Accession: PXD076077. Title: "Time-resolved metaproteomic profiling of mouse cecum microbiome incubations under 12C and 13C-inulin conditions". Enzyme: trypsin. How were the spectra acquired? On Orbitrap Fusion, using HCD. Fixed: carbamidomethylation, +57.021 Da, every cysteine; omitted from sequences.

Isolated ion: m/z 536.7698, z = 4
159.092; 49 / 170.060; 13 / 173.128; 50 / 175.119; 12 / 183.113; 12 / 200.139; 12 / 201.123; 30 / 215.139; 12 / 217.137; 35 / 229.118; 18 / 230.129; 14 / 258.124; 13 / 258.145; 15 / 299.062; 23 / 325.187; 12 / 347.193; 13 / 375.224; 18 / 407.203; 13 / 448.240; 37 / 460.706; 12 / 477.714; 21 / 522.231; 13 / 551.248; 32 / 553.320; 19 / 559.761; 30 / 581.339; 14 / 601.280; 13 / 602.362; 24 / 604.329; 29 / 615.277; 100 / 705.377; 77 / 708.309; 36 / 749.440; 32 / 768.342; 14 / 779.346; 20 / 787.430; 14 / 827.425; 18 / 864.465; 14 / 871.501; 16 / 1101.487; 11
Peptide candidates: {"GATHYTHWFQPLTGVTAEK": "90%"}
Monoisotopic mass: 2143.0487 Da
Share of listed intensity explained: 52%
Backbone bonds with an ion: 8 of 18
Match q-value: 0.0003
Observed mass: 2143.050 Da
Order not fixed by the main ion series: G1-H7, P11-L12, G14-V15, A17-K19
Labelled peaks:
347.193 y3
448.240 y4
604.329 y6
705.377 y7
768.342 b7
477.714 b8++
1101.487 b9
551.248 b9++
615.277 b10++
258.145 y2-H2O
173.128 int VT-CO
183.113 int VT-H2O
201.123 int VT
215.139 int LT
159.092 W immonium